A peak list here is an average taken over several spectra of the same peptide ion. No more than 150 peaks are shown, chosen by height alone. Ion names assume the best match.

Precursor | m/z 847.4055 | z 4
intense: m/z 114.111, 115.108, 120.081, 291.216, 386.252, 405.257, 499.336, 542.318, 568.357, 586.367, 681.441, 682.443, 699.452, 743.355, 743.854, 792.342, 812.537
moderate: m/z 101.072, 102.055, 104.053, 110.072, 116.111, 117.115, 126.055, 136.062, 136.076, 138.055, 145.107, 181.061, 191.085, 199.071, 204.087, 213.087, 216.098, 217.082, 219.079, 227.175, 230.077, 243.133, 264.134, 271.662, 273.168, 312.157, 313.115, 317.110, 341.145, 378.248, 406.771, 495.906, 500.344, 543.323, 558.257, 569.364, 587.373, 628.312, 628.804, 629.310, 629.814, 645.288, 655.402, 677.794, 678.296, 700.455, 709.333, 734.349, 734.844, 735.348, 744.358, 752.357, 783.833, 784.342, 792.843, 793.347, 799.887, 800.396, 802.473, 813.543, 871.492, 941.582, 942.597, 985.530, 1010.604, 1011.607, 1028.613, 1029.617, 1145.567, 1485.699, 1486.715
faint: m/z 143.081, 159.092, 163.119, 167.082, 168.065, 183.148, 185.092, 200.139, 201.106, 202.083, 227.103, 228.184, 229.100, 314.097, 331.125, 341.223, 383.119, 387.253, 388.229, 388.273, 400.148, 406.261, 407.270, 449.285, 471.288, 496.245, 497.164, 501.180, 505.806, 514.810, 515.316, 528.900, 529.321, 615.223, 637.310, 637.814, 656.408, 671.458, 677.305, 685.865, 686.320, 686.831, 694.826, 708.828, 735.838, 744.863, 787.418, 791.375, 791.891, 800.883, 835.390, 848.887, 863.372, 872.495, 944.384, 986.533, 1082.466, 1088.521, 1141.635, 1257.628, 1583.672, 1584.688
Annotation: 291.216: y1 +K(+144.10) | 405.257: y2 +N | 542.318: y3 +H | 271.662: y3^2 | 655.402: y4 +L | 802.473: y5 +F | 1583.672: y11 | 792.342: y11^2 | 273.168: b1 +(+144.10)-Q | 386.252: b2 +I | 499.336: b3 +I | 586.367: b4 +S | 699.452: b5 +I | 812.537: b6 +L | 941.582: b7 +E | 1028.613: b8 +S | 387.253: y2-18 | 388.229: y2-17 | 871.492: y6-98 | 985.530: y7-98 | 1145.567: y8-98 | 637.310: y9-98^2 | 677.305: y9-18^2 | 677.794: y9-17^2 | 694.826: y10-98^2 | 1485.699: y11-98 | 743.355: y11-98^2 | 783.833: y11-17^2 | 568.357: b4-18 | 681.441: b5-18 | 1010.604: b8-18 | 1141.635: b9-18 | 671.458: a5 | 185.092: internal PD-28 | 191.085: internal SM-28 | 199.071: internal ES-18 | 202.083: internal SN | 213.087: internal PD | 216.098: internal TN | 217.082: internal ES | 219.079: internal SM | 227.175: internal II | 230.077: internal ND | 243.133: internal LE | 313.115: internal NDT-18 | 317.110: internal SND | 331.125: internal NDT | 341.145: internal PDQ | 501.180: internal PDQC(+57.02) | 615.223: internal PDQC(+57.02)N | 101.072: Imm-Q | 102.055: Imm-E | 104.053: Imm-M | 110.072: Imm-H | 120.081: Imm-F | 145.107: cleaved tag | 114.111: reporter | 115.108: reporter | 116.111: reporter | 117.115: reporter | 406.261: y2 isotope | 500.344: b3 isotope | 543.323: y3 isotope | 569.364: b4-18 isotope | 587.373: b4 isotope | 637.814: y9-98^2 isotope | 656.408: y4 isotope | 678.296: y9-17^2 isotope | 682.443: b5-18 isotope | 700.455: b5 isotope | 743.854: y11-98^2 isotope | 744.358: y11-98^2 2nd isotope | 744.863: y11-98^2 3rd isotope | 784.342: y11-17^2 isotope | 792.843: y11^2 isotope | 793.347: y11^2 2nd isotope | 813.543: b6 isotope | 872.495: y6-98 isotope | 942.597: b7 isotope | 986.533: y7-98 isotope | 1011.607: b8-18 isotope | 1029.617: b8 isotope | 1486.715: y11-98 isotope | 1584.688: y11 isotope
Rank 1: (+144.10)-QIISILESMSNDTNLPDQC(+57.02)NS(+79.97)FLHNK(+144.10)
Posterior probability: 0.99
Molecular formula: C135[13C]6H229N38[15N]2O50PS2
Theoretical neutral mass: 3385.5927 Da
Explained intensity: 79%
From protein: Mitogen-activated protein kinase kinase kinase 20 (Map3k20, Q9ESL4)
Location: 255-280
Order taken from the database: M9-L15, P16-S21

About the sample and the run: The specimen is from Mus musculus. Fragmentation used: HCD.